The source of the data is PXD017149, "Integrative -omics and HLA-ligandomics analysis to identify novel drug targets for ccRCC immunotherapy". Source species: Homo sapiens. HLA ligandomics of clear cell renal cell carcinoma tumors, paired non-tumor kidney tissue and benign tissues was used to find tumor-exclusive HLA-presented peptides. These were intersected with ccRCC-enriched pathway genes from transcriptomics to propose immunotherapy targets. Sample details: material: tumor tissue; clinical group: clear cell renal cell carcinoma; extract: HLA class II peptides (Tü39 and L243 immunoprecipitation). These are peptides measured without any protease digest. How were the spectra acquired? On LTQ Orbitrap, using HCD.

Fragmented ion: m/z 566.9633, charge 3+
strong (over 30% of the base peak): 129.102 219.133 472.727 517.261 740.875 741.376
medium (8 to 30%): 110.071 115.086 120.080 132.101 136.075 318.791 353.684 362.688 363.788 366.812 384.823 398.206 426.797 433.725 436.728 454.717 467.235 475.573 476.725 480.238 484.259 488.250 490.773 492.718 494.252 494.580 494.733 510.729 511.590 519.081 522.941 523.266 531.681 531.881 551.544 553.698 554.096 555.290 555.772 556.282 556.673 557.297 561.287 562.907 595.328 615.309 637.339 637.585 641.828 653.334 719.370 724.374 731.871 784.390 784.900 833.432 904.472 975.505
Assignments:
- y1, 132.101
- y2, 219.133
- b7-H2O(2+), 353.684
- b7(2+), 362.688
- b8(2+), 398.206
- b9(2+), 433.725
- b5, 467.235
- y6, 561.287
- b6, 595.328
- b14(2+), 641.828
- b7, 724.374
- b16-H2O(2+), 731.871
- b16(2+), 740.875
- b16(2+)+i, 741.376
- b17(2+), 784.390
- y9, 833.432
- y10, 904.472
- y11, 975.505
Top candidate: (pyro)-QRGAAKEAAGKSSGPTSL 0.99
Elemental formula: C70H119N23O26; Bonds covered: 9 of 17; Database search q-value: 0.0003; From protein: Heterogeneous nuclear ribonucleoprotein U (HNRNPU, Q00839); Position in protein: 176-193; Precursor neutral mass: 1697.868 Da